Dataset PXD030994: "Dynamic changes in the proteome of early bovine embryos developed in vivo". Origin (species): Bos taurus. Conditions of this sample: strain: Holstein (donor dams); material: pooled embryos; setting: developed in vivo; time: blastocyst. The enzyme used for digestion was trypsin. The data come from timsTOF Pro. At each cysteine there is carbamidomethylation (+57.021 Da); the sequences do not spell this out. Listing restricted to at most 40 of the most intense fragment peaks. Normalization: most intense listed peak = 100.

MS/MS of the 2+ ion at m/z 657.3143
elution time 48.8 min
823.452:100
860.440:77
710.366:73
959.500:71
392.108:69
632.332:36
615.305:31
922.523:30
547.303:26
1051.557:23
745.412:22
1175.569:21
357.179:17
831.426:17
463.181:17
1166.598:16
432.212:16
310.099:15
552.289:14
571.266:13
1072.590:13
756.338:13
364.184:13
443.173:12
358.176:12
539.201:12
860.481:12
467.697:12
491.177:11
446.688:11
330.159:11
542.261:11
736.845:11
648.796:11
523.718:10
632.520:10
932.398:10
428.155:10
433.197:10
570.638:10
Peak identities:
547.303  y5
710.366  y6 +Y
823.452  y7 +L
922.523  y8 +V
1051.557  y9 +E
1166.598  y10 +D
392.108  b3 +M(ox)DE
491.177  b4 +V
330.159  y3-NH3
463.181  a4
648.796  precursor-NH3++
364.184  internal LYS
Putative peptide: M(ox)DEVLYSIAEK (confident, 99%)
Modified residues: oxidation on M1; Elemental formula: C57H92N12O21S; Monoisotopic mass: 1312.6221 Da; Mass error: -6.1 ppm; Explained intensity: 43%; Cleavages seen: 6 of 10; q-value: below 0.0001; Measured neutral mass: 1312.614 Da